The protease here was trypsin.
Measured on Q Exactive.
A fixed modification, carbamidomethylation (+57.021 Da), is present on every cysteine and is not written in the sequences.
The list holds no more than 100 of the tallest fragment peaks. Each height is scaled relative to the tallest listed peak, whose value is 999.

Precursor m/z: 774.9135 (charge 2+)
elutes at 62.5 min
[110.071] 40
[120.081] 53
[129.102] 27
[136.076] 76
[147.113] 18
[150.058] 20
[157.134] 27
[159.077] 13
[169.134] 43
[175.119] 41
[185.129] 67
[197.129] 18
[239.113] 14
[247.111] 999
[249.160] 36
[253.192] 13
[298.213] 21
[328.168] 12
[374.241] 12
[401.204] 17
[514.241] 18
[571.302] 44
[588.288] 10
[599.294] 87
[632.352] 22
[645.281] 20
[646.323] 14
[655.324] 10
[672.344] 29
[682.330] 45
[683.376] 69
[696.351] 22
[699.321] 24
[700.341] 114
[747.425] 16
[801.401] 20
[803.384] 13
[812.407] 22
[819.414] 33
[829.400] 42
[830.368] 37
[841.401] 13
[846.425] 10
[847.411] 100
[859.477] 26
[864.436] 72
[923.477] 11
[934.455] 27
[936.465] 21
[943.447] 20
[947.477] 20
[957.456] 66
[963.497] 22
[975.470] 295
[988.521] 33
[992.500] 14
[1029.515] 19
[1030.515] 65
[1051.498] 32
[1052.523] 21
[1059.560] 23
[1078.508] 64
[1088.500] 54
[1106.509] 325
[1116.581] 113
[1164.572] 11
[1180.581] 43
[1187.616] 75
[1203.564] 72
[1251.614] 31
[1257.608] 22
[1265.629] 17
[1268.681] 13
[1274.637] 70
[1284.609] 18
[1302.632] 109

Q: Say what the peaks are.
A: 175.119 y1 +R, 696.351 y5, 923.477 y7 +NI, 1052.523 y8 +E, 1180.581 y10 +GA, 1251.614 y11 +A, 185.129 b2 +IA, 298.213 b3 +L, 632.352 y5-CH4SO, 859.477 y7-CH4SO, 988.521 y8-CH4SO, 1059.560 y9-CH4SO, 1116.581 y10-CH4SO, 1187.616 y11-CH4SO, 157.134 a2, 120.081 immonium F

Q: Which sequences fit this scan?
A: IALAGAENINM(+15.99)FLR (0.99)